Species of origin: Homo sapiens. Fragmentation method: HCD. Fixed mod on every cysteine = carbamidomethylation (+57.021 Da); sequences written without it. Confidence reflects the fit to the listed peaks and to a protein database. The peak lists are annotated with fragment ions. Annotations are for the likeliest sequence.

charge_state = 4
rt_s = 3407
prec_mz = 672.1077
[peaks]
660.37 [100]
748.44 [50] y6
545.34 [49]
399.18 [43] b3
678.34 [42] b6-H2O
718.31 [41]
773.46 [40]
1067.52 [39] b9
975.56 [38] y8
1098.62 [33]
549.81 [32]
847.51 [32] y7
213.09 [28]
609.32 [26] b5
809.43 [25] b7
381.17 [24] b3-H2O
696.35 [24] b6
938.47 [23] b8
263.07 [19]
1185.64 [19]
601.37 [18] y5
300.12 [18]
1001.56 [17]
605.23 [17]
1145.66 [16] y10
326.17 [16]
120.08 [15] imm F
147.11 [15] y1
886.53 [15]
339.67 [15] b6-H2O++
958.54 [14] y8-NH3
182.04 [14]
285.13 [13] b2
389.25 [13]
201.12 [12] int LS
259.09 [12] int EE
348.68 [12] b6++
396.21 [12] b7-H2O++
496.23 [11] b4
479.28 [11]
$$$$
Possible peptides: {"HFNPLSLEELGSNTGIQVFNQIVK selected as M+1": "probable"}
Theoretical neutral mass: 2683.3970 Da; Explained intensity: 53%; Bond coverage: 14 of 23; Protein: Glia-derived nexin (SERPINE2, P07093); Position in protein: 21-44; Observed mass: 2684.402 Da (M+1 peak); Residues the ladder does not order: H1-F2, L10-T14, G15-I16, N20-V23
Probable co-eluting peptide: DM[Oxidation]IDNLLSPDLIDGVLTR/3 at m/z 672.68, with 263.07 b2; 389.25 y3; 545.34 y5; 605.23 b5; 660.37 y6; 718.31 b6; 773.46 y7; 886.53 y8; 1001.56 y9; 1098.62 y10